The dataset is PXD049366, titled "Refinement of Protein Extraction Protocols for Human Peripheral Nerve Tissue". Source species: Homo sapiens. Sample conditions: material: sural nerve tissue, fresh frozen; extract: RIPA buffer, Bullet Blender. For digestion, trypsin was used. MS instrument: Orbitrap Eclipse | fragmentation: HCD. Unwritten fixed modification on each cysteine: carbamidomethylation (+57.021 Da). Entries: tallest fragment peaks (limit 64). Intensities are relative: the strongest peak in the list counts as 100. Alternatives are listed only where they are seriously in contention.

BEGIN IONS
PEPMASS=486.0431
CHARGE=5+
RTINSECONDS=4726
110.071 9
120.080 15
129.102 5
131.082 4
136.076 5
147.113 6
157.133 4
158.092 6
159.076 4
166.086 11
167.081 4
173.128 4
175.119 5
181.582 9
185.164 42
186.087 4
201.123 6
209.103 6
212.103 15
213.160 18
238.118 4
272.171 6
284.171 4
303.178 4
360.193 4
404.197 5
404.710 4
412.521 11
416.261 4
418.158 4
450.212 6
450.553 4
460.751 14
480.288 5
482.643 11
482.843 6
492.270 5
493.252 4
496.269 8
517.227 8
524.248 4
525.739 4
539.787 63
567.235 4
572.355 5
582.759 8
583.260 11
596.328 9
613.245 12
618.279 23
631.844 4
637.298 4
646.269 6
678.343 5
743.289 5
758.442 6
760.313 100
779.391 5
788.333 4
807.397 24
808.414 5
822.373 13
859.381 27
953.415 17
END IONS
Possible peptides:
#1 NAVAHVDDMPNALSALSDLHAHK (confidence 0.99)
Modifications: none
Molecular formula: C103H164N32O34S
Intensity explained: 37%
Cleavages seen: 14 of 22
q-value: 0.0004
Source protein: Hemoglobin subunit alpha (HBA1, P69905)
Taxon: Homo sapiens
Cleavage: one end was not made by the enzyme
Peak assignments: 110.071 [imm. H], 129.102 [y1-H2O], 147.113 [y1], 158.092 [a2], 186.087 [b2], 284.171 [y2], 303.178 [y5 2+], 360.193 [y10 3+], 460.751 [y8 2+], 482.643 [parent-NH3 5+], 482.843 [parent-NH3 5+ isotope], 492.270 [y4], 493.252 [b5], 496.269 [y9 2+], 517.227 [b10-NH3 2+], 525.739 [b10 2+], 539.787 [y10 2+], 582.759 [b11 2+], 583.260 [b11 2+ isotope], 596.328 [y11 2+], 618.279 [b12 2+], 631.844 [y12 2+], 822.373 [b8], 953.415 [b9]